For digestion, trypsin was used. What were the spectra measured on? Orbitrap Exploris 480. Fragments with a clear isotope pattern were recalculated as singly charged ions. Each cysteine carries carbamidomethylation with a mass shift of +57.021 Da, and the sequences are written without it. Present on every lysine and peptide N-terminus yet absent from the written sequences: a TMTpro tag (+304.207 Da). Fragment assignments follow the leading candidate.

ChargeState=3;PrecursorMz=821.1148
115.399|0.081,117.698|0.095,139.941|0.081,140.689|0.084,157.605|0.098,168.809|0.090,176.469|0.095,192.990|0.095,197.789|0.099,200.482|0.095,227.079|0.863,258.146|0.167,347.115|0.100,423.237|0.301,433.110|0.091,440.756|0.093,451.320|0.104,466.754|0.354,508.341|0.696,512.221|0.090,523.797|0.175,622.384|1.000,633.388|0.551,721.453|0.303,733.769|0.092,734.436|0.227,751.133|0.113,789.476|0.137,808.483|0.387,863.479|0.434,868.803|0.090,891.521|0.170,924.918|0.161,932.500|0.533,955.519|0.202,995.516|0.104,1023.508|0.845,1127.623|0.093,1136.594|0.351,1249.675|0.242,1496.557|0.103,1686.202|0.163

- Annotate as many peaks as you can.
  451.320 y1 +K
508.341 y2 +G
622.384 y3 +N
721.453 y4 +V
808.483 y5 +S
955.519 y6 +M[Oxidation]
633.388 b4
734.436 b5 +T
863.479 b6 +E
1023.508 b7 +C
1136.594 b8 +I
1249.675 b9 +L
891.521 y6-64
995.516 a7
258.146 LSG internal

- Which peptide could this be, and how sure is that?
  #1 GTGLTECILSGIM[Oxidation]SVNGK, 0.99

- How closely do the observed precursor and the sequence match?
  Calculated m/z: 821.1144; error: +0.5 ppm.

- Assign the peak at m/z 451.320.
  The annotation at m/z 451.320 is y1, which stands for the last residue (K), charge 1+.